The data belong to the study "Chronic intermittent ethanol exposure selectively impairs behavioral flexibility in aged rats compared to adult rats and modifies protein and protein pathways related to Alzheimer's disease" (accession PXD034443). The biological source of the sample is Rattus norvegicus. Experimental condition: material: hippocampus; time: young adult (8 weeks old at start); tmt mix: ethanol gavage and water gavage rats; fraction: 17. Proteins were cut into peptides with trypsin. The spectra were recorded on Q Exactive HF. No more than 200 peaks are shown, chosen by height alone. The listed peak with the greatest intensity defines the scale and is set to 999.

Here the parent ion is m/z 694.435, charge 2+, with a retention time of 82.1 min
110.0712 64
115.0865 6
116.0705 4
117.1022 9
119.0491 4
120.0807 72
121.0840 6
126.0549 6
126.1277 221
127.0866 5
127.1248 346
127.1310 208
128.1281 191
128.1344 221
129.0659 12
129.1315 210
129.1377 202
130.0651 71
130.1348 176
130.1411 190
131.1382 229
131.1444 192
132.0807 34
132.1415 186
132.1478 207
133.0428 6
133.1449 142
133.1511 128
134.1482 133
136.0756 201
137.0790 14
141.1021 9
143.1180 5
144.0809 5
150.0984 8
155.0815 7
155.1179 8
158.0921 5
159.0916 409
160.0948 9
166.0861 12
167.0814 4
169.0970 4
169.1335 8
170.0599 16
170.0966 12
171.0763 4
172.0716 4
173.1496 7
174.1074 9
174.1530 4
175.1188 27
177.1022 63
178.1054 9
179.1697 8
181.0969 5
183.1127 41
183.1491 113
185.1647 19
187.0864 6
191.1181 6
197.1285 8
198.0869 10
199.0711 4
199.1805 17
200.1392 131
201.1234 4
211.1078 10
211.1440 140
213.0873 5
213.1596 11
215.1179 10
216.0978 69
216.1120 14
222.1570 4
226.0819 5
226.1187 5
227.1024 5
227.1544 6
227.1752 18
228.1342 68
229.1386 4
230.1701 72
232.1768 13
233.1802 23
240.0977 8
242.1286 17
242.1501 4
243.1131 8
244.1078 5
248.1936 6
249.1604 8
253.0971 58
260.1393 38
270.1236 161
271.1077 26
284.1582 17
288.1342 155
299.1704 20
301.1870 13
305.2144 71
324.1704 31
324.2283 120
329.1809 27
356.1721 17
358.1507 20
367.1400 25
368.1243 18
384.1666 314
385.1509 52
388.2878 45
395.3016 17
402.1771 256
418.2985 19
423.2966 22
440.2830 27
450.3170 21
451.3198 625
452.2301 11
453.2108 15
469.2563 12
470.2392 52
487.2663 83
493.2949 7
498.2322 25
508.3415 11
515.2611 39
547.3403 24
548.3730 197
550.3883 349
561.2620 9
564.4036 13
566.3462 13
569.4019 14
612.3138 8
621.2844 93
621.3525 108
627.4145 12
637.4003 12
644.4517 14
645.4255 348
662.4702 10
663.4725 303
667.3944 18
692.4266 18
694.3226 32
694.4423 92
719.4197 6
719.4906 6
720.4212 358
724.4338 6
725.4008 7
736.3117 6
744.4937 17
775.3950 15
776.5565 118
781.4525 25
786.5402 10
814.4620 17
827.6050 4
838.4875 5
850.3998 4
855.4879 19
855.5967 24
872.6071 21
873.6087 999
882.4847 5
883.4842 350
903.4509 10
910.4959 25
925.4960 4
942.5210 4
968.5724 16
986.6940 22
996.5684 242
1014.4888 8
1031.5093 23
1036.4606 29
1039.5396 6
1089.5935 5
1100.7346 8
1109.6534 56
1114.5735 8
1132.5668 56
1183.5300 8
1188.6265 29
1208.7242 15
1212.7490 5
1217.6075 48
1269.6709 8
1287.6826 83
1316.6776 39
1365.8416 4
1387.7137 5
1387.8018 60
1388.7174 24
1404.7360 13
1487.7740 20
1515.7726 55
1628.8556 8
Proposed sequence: WTNIPLLVK(+304.21)
ID confidence: confident, 99%
Other possibilities: none in contention
Modifications: a TMTpro tag on K9; Chemical formula: C61[13C]7H111N13[15N]2O15; Matched intensity: 65%; Protein: Importin 9 (Ipo9, D4A857); Precursor neutral mass: 1386.855 Da; Order not shown by the fragments: W1-T2
Fragment matches: y5 at 873.61, y1 at 451.32, immonium W at 159.09, y2 at 550.39, reporter at 127.12, b3-H2O at 384.17, y3 at 663.47, b3 at 402.18, reporter at 131.14, reporter at 126.13, reporter at 128.13, reporter at 129.13, reporter at 127.13, reporter at 132.15, reporter at 129.14, reporter at 131.14, reporter at 128.13, reporter at 130.14, reporter at 132.14, reporter at 130.13, b2-H2O at 270.12, b2 at 288.13, reporter at 133.14, internal IP at 211.14, reporter at 134.15, internal NI-CO at 200.14, reporter at 133.15, internal IPL at 324.23, y4 at 776.56, internal IP-CO at 183.15, a4 at 487.27, whole tag at 305.21, internal TN at 216.10, internal NI at 228.13, b3-NH3 at 385.15, b4 at 515.26, a2 at 260.14, internal TNI at 329.18, b4-NH3 at 498.23, y6 at 986.69, internal PLLV at 423.30, internal LV-CO at 185.16, internal LL at 227.18, internal LL-CO at 199.18, internal LV at 213.16, internal TN-H2O at 198.09, immonium W iso1 at 160.09, b5 at 612.31, y7 at 1100.73, b6 at 725.40, b7 at 838.49, internal NI iso1 at 229.14